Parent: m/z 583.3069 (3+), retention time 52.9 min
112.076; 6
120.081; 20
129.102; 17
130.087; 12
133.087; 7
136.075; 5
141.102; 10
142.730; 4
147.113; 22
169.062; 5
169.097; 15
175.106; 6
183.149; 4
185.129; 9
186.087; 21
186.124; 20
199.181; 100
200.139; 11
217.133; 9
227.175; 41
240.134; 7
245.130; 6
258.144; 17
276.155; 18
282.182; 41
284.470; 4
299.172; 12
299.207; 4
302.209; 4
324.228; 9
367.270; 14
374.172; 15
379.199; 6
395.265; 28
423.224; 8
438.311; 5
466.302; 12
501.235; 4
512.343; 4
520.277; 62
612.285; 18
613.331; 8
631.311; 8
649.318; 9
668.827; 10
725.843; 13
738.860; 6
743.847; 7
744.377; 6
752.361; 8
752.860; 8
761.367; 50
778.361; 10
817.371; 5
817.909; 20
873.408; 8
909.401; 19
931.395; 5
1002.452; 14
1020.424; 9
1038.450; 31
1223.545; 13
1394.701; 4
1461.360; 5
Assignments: 147.113 -> y1, 276.155 -> y2, 423.224 -> y3, 520.277 -> y4, 649.318 -> y5, 778.361 -> y6, 909.401 -> y7, 1038.450 -> y8, 612.285 -> y9^2+, 668.827 -> y10^2+, 725.843 -> y11^2+, 761.367 -> y12^2+, 817.909 -> y13^2+, 227.175 -> b2, 129.102 -> y1-H2O, 130.087 -> y1-NH3, 258.144 -> y2-H2O, 631.311 -> y5-H2O, 752.361 -> y12-H2O^2+, 752.860 -> y12-NH3^2+, 199.181 -> a2, 185.129 -> internal-LA, 186.087 -> internal-AN, 217.133 -> internal-PF-CO, 245.130 -> internal-PF, 299.172 -> internal-LAN, 299.207 -> internal-LK(cam), 374.172 -> internal-EPF, 120.081 -> imm. F
Match: LLANLK(cam)EMEEPFEK
Estimated probability: 0.90
Modifications: carbamidomethylation on K6; Calculated mass: 1746.8862 Da; Explained intensity: 65%; Cleavages seen: 13 of 13; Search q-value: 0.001; Protein match: Adenylosuccinate lyase (ADSL, P30566); Position in protein: 271-284; Taxon: Homo sapiens; Neutral mass: 1746.899 Da

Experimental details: Source species: Homo sapiens. Proteins were digested with trypsin. Fragmentation by HCD; spectra measured on Q Exactive.